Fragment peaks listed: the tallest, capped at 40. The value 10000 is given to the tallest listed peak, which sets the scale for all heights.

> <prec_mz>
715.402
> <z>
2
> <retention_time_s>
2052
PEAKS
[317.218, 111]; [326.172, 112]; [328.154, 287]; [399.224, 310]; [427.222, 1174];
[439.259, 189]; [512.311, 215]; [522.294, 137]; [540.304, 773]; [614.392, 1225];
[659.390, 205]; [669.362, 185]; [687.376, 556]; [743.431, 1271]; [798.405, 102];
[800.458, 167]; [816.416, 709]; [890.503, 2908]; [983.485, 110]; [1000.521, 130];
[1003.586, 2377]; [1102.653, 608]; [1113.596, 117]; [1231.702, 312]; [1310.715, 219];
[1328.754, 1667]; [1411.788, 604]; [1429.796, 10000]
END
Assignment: TPEVLFQ(deam)PSLIGK (0.99)
Modified residues: deamidation on Q7
Formula: C67H108N14O20
Monoisotopic mass: 1428.7864 Da
Matched intensity: 96%
Backbone bonds with an ion: 9 of 12
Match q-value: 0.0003
Precursor neutral mass: 1428.789 Da
Stretches of unproven order: P8-S9, I11-K13
Labelled peaks: 1429.796 = precursor, 890.503 = y(8), 1003.586 = y(9), 1328.754 = y(12), 743.431 = y(7), 614.392 = y(6), 427.222 = b(4), 540.304 = b(5), 816.416 = b(7), 1102.653 = y(10), 687.376 = b(6), 1231.702 = y(11), 399.224 = a(4), 328.154 = b(3), 512.311 = a(5), 439.259 = internal PEVL, 669.362 = b(6)-18, 522.294 = b(5)-18, 1000.521 = b(9), 1113.596 = b(10), 326.172 = internal PEV, 317.218 = y(3), 983.485 = b(9)-17, 798.405 = b(7)-18

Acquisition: Sample from Phytophthora nicotianae. Proteolysis was carried out with trypsin. Spectrometer: timsTOF Pro.